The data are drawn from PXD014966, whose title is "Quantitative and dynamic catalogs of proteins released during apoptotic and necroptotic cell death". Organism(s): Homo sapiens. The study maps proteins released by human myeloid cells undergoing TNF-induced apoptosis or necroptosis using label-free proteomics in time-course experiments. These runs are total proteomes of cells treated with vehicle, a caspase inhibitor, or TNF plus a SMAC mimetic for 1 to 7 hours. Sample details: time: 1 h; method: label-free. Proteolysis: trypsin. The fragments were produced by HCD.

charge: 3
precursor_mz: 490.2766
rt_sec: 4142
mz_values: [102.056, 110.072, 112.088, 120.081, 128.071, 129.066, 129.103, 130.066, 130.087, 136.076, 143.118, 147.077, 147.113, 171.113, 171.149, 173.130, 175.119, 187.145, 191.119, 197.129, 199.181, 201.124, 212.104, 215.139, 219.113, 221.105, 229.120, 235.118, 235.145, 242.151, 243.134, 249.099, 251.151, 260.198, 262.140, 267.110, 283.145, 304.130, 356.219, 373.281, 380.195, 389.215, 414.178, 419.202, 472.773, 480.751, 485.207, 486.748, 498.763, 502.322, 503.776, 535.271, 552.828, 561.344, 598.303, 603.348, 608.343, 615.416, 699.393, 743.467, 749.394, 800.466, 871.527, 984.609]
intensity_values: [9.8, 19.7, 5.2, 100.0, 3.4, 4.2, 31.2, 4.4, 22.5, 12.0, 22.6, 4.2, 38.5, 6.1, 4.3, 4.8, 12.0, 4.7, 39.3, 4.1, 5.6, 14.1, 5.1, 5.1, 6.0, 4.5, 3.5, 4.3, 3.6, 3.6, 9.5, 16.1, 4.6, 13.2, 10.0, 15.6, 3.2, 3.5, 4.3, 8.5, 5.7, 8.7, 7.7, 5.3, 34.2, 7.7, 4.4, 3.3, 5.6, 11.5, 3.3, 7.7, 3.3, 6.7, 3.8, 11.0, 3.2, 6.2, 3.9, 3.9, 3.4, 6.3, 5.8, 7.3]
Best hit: AFEHLQQLELIK
Reliability: secure
Not ruled out: none
Modified residues: none
Elemental formula: C68H109N17O19
Mass error: -0.4 ppm
Explained intensity: 63%
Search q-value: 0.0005
Species: Homo sapiens
Order not shown by the fragments: none
Matched peaks:
102.056 → Imm-E
110.072 → Imm-H
120.081 → Imm-F
129.103 → y1-H2O
130.087 → y1-NH3
147.113 → y1
187.145 → y3 2+
191.119 → a2
215.139 → int LE-CO
219.113 → b2
242.151 → int LQ
243.134 → int LE
249.099 → int EH-H2O
251.151 → int HL
260.198 → y2
267.110 → int EH
356.219 → int LEL
373.281 → y3
380.195 → int EHL
414.178 → int FEH
419.202 → b7-NH3 2+
502.322 → y4
552.828 → y9-NH3 2+
561.344 → y9 2+
598.303 → b5
615.416 → y5
699.393 → y11 2+
743.467 → y6
871.527 → y7
984.609 → y8